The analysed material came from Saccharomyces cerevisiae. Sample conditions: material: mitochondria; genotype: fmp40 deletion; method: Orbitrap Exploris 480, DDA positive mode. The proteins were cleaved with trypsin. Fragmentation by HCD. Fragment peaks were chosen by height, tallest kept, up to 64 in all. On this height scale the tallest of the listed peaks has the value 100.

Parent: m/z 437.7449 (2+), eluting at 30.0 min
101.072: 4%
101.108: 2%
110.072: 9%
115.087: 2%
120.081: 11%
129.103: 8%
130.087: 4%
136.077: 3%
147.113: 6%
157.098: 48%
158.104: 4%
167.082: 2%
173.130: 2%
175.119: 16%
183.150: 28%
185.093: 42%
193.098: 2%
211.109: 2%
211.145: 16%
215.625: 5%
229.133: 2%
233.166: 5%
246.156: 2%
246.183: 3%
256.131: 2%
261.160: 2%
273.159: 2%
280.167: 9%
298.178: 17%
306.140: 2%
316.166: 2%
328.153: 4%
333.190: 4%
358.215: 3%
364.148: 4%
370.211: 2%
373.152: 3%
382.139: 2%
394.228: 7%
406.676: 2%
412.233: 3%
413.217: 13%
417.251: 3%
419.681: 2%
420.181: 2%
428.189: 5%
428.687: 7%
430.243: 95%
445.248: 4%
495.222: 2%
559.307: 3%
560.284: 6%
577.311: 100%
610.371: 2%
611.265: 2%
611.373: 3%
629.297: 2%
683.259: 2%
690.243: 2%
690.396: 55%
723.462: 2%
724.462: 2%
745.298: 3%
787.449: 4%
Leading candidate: SPIFPSAR
Conf.: 99%
Mods: none | Elemental formula: C40H63N11O11 | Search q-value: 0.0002 | Protein: Altered inheritance of mitochondria protein 24, mitochondrial (AIM24, P47127) | Organism: Saccharomyces cerevisiae
Fragment ions: immonium F (120.081) | a2 (157.098) | b2-H2O (167.082) | y1 (175.119) | int(PI-CO) (183.150) | b2 (185.093) | int(PI) (211.145) | y4²⁺ (215.625) | y2-NH3 (229.133) | int(IF-CO) (233.166) | y2 (246.156) | int(PSA) (256.131) | int(IF) (261.160) | b3-H2O (280.167) | b3 (298.178) | y3-NH3 (316.166) | y3 (333.190) | int(PIF) (358.215) | y7²⁺ (394.228) | y4-H2O (412.233) | y4-NH3 (413.217) | a4 (417.251) | y4 (430.243) | b4 (445.248) | y5-NH3 (560.284) | y5 (577.311) | y6 (690.396) | y7 (787.449)